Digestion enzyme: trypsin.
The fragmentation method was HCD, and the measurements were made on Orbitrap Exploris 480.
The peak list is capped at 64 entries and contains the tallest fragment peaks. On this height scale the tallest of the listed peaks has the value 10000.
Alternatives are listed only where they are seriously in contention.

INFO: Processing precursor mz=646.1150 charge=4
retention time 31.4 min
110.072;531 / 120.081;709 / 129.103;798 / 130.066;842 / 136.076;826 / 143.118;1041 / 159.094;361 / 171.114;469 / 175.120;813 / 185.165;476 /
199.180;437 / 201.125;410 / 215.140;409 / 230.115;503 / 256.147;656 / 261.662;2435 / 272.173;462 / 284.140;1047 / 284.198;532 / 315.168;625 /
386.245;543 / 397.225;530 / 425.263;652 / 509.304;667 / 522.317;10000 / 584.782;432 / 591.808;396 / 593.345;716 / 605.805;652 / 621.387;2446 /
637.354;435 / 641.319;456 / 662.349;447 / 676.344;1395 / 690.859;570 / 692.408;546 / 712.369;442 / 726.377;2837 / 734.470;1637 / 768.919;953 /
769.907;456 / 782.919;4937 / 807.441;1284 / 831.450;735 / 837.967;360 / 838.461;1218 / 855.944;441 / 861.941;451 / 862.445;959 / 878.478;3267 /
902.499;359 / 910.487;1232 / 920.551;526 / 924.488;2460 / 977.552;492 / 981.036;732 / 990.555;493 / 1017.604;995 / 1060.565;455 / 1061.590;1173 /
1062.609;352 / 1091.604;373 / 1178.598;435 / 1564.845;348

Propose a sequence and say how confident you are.
GIILTHGHEDHIGALPWLVPHLR, 99%

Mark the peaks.
175.120 → y1 +R
425.263 → y3 +HL
522.317 → y4 +P
261.662 → y4 2+
621.387 → y5 +V
734.470 → y6 +L
920.551 → y7 +W
1017.604 → y8 +P
509.304 → y8 2+
171.114 → b2 +GI
284.198 → b3 +I
692.408 → b7
605.805 → b11 2+
662.349 → b12 2+ +I
690.859 → b13 2+ +G
726.377 → b14 2+ +A
1564.845 → b15 +L
782.919 → b15 2+
831.450 → b16 2+ +P
924.488 → b17 2+ +W
981.036 → b18 2+ +L
143.118 → a2
215.140 → LT internal
256.147 → PW-CO internal
284.140 → PW internal
397.225 → LPW internal
593.345 → PWLVP internal
110.072 → immonium H
159.094 → immonium W

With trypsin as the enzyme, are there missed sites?
Count: 0.

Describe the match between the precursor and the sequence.
theoretical_mz=646.1092; error=+9.0 ppm.

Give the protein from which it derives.
Ribonuclease J (rnj, Q72DQ3, Nitratidesulfovibrio vulgaris), residues 68 to 90.

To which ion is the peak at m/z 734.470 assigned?
For m/z 734.470, the assignment is y6: the last 6 residues (LVPHLR), charge 1+.